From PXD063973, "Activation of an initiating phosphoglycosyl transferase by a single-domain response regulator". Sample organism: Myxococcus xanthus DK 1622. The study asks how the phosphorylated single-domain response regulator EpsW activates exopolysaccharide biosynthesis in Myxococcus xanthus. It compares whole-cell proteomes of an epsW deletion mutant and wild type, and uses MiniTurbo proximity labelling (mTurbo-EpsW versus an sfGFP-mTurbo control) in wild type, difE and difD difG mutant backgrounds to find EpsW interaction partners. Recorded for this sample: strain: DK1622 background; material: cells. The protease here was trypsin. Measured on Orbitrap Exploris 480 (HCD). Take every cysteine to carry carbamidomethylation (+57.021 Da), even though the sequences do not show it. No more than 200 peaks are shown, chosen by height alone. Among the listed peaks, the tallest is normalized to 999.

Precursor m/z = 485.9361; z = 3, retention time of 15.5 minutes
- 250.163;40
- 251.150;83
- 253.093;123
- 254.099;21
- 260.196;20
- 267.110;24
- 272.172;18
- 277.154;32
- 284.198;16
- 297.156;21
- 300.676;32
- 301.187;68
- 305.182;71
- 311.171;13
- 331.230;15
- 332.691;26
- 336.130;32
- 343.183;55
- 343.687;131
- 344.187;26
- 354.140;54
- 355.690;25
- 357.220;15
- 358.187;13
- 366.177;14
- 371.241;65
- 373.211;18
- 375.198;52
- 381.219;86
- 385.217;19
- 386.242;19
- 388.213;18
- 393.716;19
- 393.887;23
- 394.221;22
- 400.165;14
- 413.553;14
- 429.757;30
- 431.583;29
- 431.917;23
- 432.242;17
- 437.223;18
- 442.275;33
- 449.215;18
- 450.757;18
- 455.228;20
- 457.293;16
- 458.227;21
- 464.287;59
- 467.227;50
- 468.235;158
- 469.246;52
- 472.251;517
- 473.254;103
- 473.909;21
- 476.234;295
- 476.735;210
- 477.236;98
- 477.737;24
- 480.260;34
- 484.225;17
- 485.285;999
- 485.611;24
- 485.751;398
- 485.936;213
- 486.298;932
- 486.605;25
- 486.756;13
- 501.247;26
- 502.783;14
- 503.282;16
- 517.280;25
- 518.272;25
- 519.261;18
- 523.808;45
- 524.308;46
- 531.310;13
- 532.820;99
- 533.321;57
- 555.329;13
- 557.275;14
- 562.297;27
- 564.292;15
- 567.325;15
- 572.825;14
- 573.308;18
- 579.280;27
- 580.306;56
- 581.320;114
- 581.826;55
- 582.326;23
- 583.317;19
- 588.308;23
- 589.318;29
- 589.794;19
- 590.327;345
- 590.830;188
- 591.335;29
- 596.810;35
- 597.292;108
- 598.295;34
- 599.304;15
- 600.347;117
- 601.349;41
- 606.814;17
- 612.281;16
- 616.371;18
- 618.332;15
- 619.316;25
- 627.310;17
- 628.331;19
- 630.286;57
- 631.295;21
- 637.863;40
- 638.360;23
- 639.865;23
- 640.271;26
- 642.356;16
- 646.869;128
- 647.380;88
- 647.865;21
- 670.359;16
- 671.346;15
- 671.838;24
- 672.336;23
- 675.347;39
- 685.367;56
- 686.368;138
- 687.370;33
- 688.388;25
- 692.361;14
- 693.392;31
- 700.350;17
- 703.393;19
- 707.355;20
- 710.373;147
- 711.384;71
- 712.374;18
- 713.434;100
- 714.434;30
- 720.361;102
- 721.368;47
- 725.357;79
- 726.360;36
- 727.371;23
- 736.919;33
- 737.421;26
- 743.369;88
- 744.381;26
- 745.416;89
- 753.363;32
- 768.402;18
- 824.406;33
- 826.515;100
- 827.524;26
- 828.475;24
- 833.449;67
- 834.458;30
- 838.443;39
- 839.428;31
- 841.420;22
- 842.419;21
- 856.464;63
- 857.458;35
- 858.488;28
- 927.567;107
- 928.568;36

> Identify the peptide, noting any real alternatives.
#1 YIDHTLLKPEAR, probability 0.99

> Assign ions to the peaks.
y4+ = 472.25 | y10++ = 590.33 | parent+++ = 485.94 | y10++ isotope = 590.83 | y11++ = 646.87 | internal-DH = 253.09 | y5+ = 600.35 | y10-H2O++ = 581.32 | y8+ = 927.57 | y4+ isotope = 473.25 | y7+ = 826.52 | y6+ = 713.43 | y9++ = 532.82 | b6+ = 743.37 | b6-H2O+ = 725.36 | b7+ = 856.46 | y8++ = 464.29 | y9++ isotope = 533.32 | b5+ = 630.29 | y10-H2O++ isotope = 581.83 | internal-DHT = 354.14 | y3+ = 375.20 | internal-IDHT = 467.23 | y9-NH3++ = 524.31 | y9-H2O++ = 523.81 | y5+ isotope = 601.35 | y11-H2O++ = 637.86 | b7-H2O+ = 838.44 | y8+ isotope = 928.57 | b6-H2O+ isotope = 726.36 | parent-NH3+++ = 480.26 | y5++ = 300.68 | b2+ = 277.15 | internal-DHT-H2O = 336.13 | y6+ isotope = 714.43 | y10++ 2nd isotope = 591.34 | y11+++ = 431.58 | y7+ isotope = 827.52 | y10+++ = 393.89 | y10-H2O++ 2nd isotope = 582.33 | y11-H2O++ isotope = 638.36 | y11+++ isotope = 431.92 | y10+++ isotope = 394.22 | b5+ isotope = 631.30 | internal-DH isotope = 254.10 | y4-NH3+ = 455.23 | y5-NH3+ = 583.32 | b5-H2O+ = 612.28 | y6++ = 357.22 | internal-IDH = 366.18